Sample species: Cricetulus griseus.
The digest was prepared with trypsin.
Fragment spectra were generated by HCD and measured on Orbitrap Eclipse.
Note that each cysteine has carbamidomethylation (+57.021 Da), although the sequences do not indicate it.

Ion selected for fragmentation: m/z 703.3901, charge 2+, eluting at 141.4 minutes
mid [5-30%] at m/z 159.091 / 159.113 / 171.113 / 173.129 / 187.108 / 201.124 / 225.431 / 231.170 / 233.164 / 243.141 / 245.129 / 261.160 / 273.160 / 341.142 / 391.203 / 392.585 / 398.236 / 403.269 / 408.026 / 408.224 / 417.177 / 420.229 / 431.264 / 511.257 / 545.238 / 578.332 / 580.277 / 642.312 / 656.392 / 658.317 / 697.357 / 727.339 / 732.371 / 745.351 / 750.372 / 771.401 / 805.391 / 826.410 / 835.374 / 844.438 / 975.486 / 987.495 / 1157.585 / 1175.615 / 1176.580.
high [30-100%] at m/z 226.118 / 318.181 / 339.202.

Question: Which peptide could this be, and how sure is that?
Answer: GIFIFGDPQLSVI - 99%

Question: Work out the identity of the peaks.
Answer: 231.170 -> y2; 656.392 -> y6; 171.113 -> b2; 318.181 -> b3; 431.264 -> b4; 578.332 -> b5; 750.372 -> b7; 975.486 -> b9; 1175.615 -> b11; 732.371 -> b7-18; 1157.585 -> b11-18; 403.269 -> a4; 339.202 -> PQL internal; 341.142 -> DPQ internal; 408.224 -> FIF internal; 417.177 -> FGDP internal

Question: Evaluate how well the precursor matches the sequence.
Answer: Using the theoretical m/z of 703.3899, one obtains an error of +0.2 ppm.

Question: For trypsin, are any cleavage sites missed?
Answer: No missed cleavages.

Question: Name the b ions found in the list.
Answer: b2, b3, b4, b5, b7, b9 and b11.